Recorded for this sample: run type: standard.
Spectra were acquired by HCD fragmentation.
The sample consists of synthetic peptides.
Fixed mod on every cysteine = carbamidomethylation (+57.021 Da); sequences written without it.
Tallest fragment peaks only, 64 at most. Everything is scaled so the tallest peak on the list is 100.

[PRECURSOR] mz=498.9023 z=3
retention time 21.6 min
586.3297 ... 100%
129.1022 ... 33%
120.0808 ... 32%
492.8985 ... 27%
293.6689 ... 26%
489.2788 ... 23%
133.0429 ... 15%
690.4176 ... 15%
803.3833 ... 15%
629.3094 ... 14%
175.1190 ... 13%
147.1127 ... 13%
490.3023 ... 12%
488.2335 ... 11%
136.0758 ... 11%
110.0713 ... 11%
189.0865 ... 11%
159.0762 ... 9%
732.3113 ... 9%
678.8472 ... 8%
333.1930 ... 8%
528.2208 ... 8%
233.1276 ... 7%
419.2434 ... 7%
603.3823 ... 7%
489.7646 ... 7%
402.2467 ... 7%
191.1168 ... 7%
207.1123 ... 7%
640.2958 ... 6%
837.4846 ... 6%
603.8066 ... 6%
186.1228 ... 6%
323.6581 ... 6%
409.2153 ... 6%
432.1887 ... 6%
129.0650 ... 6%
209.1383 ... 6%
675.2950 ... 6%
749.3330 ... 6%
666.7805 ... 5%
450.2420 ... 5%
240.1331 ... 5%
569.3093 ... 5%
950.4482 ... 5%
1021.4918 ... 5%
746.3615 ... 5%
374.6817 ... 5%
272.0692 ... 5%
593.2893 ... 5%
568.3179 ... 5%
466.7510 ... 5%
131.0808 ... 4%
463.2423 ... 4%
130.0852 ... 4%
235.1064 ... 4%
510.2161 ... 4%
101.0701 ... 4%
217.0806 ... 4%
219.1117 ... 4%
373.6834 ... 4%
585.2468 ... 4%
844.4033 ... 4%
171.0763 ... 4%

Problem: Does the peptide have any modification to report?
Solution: Negative.

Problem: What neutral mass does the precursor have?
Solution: A neutral mass of 1493.685 Da follows from (m/z − 1.00728) × 3.

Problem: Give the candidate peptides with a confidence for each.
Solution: QCGKAFGCPSNLR (very strong)

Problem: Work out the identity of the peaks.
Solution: 101.0701: a1, 120.0808: imm. F, 133.0429: imm. C(cam), 175.1190: y1, 186.1228: int GK, 191.1168: int AF-CO, 219.1117: int AF, 272.0692: b2-NH3, 293.6689: y5(2+), 373.6834: y6(2+), 402.2467: y3, 489.2788: y4, 492.8985: p-H2O(3+), 528.2208: b5-NH3, 568.3179: y5-H2O, 569.3093: y5-NH3, 586.3297: y5, 603.8066: y11(2+), 675.2950: b6-NH3, 732.3113: b7-NH3, 746.3615: y6, 749.3330: b7, 803.3833: y7, 950.4482: y8, 1021.4918: y9